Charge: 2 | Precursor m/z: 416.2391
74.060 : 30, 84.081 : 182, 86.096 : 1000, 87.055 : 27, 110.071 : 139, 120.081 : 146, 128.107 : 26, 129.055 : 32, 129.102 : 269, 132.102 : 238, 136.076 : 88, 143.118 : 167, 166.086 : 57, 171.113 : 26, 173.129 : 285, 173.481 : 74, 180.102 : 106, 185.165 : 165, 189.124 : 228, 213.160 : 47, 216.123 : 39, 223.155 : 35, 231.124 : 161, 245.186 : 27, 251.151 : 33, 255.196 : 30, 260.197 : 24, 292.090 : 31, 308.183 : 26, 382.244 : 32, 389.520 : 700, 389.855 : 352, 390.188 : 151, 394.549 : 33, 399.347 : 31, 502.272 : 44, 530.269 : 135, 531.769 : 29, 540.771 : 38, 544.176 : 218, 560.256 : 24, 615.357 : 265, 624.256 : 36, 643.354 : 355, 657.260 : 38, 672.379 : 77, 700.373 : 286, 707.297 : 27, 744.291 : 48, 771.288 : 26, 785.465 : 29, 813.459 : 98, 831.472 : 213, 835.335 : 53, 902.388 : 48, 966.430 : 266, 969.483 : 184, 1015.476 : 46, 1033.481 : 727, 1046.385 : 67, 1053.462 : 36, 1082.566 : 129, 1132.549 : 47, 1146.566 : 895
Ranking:
1. STRAGGLGI (0.45)
2. STRAGGLGL (0.45)
Leucine and isoleucine cannot be told apart here.
Precursor neutral mass: 830.464 Da
Ions assigned under the best match:
| m/z | ion |
|---|---|
| 74.060 | immonium T |
| 86.096 | immonium L/I |
| 132.102 | y1 |
| 171.113 | y2-18 |
| 189.124 | y2 |
| 502.272 | a6 |
| 530.269 | b6 |
| 615.357 | a7 |
| 643.354 | b7 |
| 672.379 | a8 |
| 700.373 | b8 |
| 831.472 | prec |

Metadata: The analysed material came from Homo sapiens. Experimental condition: run type: fraction series; strain: SK-N-MC expressing HLA-A*02:01; material: cells; health: Ewing sarcoma; treatment: untreated; extract: HLA class I peptides (bb7.2 immunoprecipitation); fraction: 6. The peptides were not produced by a protease digestion step. The experiment used Orbitrap Fusion as its mass spectrometer.